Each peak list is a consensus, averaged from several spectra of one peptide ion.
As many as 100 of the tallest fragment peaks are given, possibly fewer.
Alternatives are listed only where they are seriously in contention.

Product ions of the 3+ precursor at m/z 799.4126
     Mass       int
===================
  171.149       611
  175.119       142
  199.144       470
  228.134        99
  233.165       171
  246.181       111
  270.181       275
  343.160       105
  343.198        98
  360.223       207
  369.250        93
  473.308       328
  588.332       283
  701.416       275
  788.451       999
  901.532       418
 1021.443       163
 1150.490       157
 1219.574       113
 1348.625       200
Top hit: VVAVKAEEYDDEFLSLDLNVK [0.99]
Molecular formula: C108H170N24O37
Calculated mass: 2395.2159 Da
Cleavages seen: 12 of 20
Taxon: Escherichia coli
Fragment matches:
| m/z | ion |
|---|---|
| 788.451 | y7+ |
| 171.149 | a2+ |
| 199.144 | b2+ |
| 901.532 | y8+ |
| 473.308 | y4+ |
| 588.332 | y5+ |
| 270.181 | b3+ |
| 701.416 | y6+ |
| 360.223 | y3+ |
| 1348.625 | b12+ |
| 1219.574 | b11+ |
| 246.181 | y2+ |
| 343.160 | internal-DLN |
| 228.134 | internal-LN |
| 343.198 | y3-NH3+ |
| 369.250 | b4+ |

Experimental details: Derived from Escherichia coli. Peptide fragmentation: HCD.